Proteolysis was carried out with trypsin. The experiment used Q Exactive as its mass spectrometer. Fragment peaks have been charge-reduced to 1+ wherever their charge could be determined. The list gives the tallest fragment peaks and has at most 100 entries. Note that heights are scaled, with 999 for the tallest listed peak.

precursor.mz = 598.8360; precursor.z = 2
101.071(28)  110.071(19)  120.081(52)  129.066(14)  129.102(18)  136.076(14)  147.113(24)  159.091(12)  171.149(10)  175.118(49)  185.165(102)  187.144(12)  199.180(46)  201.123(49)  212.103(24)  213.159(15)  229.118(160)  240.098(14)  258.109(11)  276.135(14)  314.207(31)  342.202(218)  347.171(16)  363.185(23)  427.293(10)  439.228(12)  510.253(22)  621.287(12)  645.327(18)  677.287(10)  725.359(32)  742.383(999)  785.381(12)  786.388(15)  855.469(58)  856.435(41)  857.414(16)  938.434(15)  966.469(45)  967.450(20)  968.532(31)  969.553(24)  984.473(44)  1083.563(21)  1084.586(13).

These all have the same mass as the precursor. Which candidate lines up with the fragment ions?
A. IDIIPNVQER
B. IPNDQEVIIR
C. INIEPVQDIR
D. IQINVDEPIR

The answer is A. A count of matched b and y ions gives 7 for A, 2 for B, 3 for C and 2 for D.

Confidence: high
Peak identities:
101.071 → immonium Q
175.118 → y(1)
201.123 → a(2)
212.103 → internal-PN
229.118 → b(2)
240.098 → internal-QE-H2O
258.109 → internal-QE
314.207 → a(3)
342.202 → b(3)
363.185 → y(6)-NH3^2
439.228 → internal-PNVQ
645.327 → y(5)
725.359 → y(6)-NH3
742.383 → y(6)
855.469 → y(7)
1083.563 → y(9)